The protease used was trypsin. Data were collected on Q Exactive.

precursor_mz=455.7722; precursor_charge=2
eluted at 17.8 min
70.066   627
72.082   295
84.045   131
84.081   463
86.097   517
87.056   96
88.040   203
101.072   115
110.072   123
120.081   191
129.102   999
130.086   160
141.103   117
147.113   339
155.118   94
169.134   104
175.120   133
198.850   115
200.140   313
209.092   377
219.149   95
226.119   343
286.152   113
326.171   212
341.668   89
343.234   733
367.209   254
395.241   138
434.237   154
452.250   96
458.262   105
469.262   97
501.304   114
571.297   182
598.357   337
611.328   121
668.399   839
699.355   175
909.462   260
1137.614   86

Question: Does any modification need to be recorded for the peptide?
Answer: None.

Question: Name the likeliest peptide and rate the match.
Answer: {"NKPIDPVK": "high"}

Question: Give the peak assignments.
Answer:
m/z 70.066: P immonium
m/z 72.082: V immonium
m/z 84.081: K-NH3 immonium
m/z 86.097: L/I immonium
m/z 87.056: a(1)
m/z 88.040: D immonium
m/z 129.102: y(1)-H2O
m/z 130.086: y(1)-NH3
m/z 147.113: y(1)
m/z 226.119: b(2)-NH3
m/z 326.171: internal PID
m/z 343.234: y(3)
m/z 458.262: y(4)
m/z 668.399: y(6)

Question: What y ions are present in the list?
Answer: y1, y3, y4 and y6.